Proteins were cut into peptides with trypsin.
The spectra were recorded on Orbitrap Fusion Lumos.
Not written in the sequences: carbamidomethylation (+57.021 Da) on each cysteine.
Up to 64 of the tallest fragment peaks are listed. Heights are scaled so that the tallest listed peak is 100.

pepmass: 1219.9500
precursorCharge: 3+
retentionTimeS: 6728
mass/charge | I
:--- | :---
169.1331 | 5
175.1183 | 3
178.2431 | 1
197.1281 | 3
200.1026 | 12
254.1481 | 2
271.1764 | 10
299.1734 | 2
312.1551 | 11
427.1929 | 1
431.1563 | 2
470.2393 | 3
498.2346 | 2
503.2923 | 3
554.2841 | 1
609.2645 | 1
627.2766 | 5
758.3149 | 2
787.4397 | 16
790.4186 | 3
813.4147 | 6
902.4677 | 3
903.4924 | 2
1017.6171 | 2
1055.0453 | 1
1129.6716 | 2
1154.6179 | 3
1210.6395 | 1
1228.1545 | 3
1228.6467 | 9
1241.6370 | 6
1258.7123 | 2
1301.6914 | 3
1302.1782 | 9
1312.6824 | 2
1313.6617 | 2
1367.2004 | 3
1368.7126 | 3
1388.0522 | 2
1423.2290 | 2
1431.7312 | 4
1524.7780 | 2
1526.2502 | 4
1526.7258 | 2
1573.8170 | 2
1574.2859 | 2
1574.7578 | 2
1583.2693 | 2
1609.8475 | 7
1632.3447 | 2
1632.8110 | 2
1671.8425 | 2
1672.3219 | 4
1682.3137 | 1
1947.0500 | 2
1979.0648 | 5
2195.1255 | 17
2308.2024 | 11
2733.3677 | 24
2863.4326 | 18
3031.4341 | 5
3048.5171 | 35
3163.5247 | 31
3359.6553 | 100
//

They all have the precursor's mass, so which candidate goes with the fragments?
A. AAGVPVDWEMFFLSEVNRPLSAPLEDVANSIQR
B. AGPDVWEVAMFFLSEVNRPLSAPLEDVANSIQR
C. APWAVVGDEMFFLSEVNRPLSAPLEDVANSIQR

Option A, AAGVPVDWEMFFLSEVNRPLSAPLEDVANSIQR.

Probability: 99%
Annotated peaks: y(29) = 3359.6553 | y(26) = 3048.5171 | y(27) = 3163.5247 | y(24) = 2733.3677 | y(20) = 2195.1255 | y(7) = 787.4397 | b(3) = 200.1026 | int PVD = 312.1551 | y(21) = 2308.2024 | a(4) = 271.1764 | y(15) = 1609.8475 | y(11) = 1241.6370 | y(18) = 1979.0648 | int VP-CO = 169.1331 | int PVDWE = 627.2766 | y(25)²⁺ = 1431.7312 | y(1) = 175.1183 | y(8) = 902.4677 | y(23)²⁺ = 1301.6914 | y(22)²⁺ = 1228.1545 | int VP = 197.1281 | y(24)²⁺ = 1367.2004 | y(4) = 503.2923 | y(21)²⁺ = 1154.6179 | y(26)²⁺ = 1524.7780 | int PVDW = 498.2346 | int GVP = 254.1481 | y(29)-NH3²⁺ = 1671.8425 | b(4) = 299.1734 | int DWE = 431.1563 | int PVDWEM = 758.3149 | y(12) = 1312.6824 | y(25)-NH3²⁺ = 1423.2290 | int PLEDV = 554.2841